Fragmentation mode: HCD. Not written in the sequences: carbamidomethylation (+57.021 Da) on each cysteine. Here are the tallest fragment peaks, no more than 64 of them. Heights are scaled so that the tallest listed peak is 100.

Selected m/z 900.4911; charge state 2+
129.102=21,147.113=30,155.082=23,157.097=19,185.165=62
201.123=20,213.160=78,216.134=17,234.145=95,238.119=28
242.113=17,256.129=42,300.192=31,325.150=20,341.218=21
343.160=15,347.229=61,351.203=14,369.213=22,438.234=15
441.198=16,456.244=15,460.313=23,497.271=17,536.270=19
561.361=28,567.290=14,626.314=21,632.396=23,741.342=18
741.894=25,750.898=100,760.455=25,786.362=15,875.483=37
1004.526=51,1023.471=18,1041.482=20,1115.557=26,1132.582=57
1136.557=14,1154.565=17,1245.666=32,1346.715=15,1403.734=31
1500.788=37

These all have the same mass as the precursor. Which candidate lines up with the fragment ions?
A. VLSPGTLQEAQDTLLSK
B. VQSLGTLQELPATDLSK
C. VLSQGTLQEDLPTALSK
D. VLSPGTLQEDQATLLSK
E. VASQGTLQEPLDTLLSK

The answer is D. For the b and y ions, the match counts are 15 for A, 3 for B, 7 for C, 17 for D and 5 for E.

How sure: very strong, 99%
Labelled peaks: 147.113 [y1 +K], 234.145 [y2 +S], 347.229 [y3 +L], 460.313 [y4 +L], 561.361 [y5 +T], 632.396 [y6 +A], 760.455 [y7 +Q], 875.483 [y8 +D], 1004.526 [y9 +E], 1132.582 [y10 +Q], 1245.666 [y11 +L], 1346.715 [y12 +T], 1403.734 [y13 +G], 1500.788 [y14 +P], 750.898 [y14^2+], 213.160 [b2 +VL], 300.192 [b3 +S], 129.102 [y1-18], 216.134 [y2-18], 1115.557 [y10-17], 741.894 [y14-18^2+], 185.165 [a2], 155.082 [internal-PG], 201.123 [internal-LS], 238.119 [internal-PGT-18], 242.113 [internal-SPG], 256.129 [internal-PGT], 343.160 [internal-SPGT], 369.213 [internal-PGTL], 497.271 [internal-PGTLQ], 626.314 [internal-PGTLQE]